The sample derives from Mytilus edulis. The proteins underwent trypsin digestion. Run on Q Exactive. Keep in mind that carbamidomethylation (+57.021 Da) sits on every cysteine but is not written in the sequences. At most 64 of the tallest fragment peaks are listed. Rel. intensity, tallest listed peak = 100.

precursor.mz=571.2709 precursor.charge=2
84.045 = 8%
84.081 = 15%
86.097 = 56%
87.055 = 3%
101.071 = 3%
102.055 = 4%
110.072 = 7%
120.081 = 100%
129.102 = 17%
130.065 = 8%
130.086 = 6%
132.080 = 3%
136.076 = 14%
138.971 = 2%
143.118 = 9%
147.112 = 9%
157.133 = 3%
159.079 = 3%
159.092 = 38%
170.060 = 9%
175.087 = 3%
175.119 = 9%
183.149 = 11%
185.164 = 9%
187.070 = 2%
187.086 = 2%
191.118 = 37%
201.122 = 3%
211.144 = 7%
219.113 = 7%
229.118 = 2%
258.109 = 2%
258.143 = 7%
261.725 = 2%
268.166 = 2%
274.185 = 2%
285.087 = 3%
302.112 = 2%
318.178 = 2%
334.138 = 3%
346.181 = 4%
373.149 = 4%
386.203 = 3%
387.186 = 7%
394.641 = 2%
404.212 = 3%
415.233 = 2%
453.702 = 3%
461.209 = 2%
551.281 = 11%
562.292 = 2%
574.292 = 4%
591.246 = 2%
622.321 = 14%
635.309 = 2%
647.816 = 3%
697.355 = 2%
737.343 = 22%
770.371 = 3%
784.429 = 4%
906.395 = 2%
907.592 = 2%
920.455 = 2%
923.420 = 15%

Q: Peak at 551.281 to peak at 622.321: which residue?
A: That is a gap of 71.040, so it matches alanine (A) (residue mass 71.037).

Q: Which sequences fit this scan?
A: AFWDAFQEK - 0.99

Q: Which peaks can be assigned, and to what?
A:
| m/z | ion |
|---|---|
| 84.05 | E-H2O immonium |
| 84.08 | K-NH3 immonium |
| 101.07 | Q immonium |
| 102.06 | E immonium |
| 120.08 | F immonium |
| 129.10 | y1-H2O |
| 130.09 | y1-NH3 |
| 147.11 | y1 |
| 159.09 | W immonium |
| 187.07 | internal-DA |
| 191.12 | a2 |
| 219.11 | b2 |
| 258.11 | internal-QE |
| 258.14 | y2-H2O |
| 302.11 | internal-WD |
| 334.14 | internal-DAF |
| 373.15 | internal-WDA |
| 386.20 | y3-H2O |
| 387.19 | b3-H2O |
| 404.21 | y3 |
| 453.70 | y7-NH3²⁺ |
| 551.28 | y4 |
| 591.25 | b5 |
| 622.32 | y5 |
| 737.34 | y6 |
| 906.40 | y7-NH3 |
| 923.42 | y7 |
Likely interfering peptide: IKPLLVNFPILDGNR (3+, m/z 570.34): y1 175.12, y3 346.18, y4 461.21, y5 574.29, y7 784.43